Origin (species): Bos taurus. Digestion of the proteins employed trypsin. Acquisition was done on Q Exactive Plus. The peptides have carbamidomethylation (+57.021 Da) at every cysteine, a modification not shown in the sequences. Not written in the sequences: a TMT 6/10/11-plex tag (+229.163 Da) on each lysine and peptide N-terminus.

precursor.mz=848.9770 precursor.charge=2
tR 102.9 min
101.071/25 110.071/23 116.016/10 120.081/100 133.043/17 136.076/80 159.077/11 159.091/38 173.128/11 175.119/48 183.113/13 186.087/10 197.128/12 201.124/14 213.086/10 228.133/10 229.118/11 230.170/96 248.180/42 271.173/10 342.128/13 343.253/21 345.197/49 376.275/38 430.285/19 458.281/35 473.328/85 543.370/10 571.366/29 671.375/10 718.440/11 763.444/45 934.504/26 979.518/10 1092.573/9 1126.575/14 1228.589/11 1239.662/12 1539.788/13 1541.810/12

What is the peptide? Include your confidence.
DLLFTDSAIGFLR
Probability: 99%

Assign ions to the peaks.
y1 (175.12), y7 (763.44), y9 (979.52), y10 (1126.58), y11 (1239.66), b1 (345.20), b2 (458.28), b3 (571.37), b4 (718.44), b6 (934.50), b8 (1092.57), y2-NH3 (271.17), a2 (430.29), a3 (543.37), internal SA (159.08), immonium F (120.08), whole tag (230.17)

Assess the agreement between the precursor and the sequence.
The calculated m/z equals 848.9772; accordingly, the error equals -0.2 ppm.